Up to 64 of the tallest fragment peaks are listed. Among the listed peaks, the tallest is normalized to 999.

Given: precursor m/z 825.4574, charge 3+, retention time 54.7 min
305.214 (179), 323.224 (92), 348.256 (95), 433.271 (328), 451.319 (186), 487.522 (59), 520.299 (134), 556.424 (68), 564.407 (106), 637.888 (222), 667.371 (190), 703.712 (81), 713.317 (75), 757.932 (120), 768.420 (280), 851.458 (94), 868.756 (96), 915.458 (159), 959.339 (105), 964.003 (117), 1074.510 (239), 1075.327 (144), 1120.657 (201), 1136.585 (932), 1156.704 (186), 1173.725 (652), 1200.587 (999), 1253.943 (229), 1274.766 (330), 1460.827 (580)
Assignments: y(1) +K(+304.21) = 451.319, y(2) +L = 564.407, y(7) = 1173.725, y(8) +T = 1274.766, y(8)++ = 637.888, y(10) +AD = 1460.827, b(1) +(+304.21)-Q = 433.271, b(2) +S = 520.299, b(3) +F = 667.371, b(4) +T = 768.420, b(5) +M(+15.99) = 915.458, b(8) +VAD = 1200.587, y(7)-NH3 = 1156.704, b(5)-CH4SO = 851.458, b(8)-CH4SO = 1136.585, whole tag = 305.214
ID: (+304.21)-QSFTM(+15.99)VADTPENLRLK(+304.21) - 99%
Monoisotopic mass: 2473.3496 Da; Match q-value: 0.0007; Measured neutral mass: 2473.350 Da; Residues the ladder does not order: A7-D8, P10-R14

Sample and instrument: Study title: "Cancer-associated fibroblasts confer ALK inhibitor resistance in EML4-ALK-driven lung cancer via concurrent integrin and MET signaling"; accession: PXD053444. The origin of the sample is Homo sapiens. The sample: run type: fraction series; extract: whole proteome (no phospho-enrichment); tmt channels: vehicle (DMSO) or ALK inhibitor (AL1), monoculture or coculture with fibroblasts, 4 replicates each; fraction: 17. Enzymatic digestion was performed using trypsin. MS used: Q Exactive.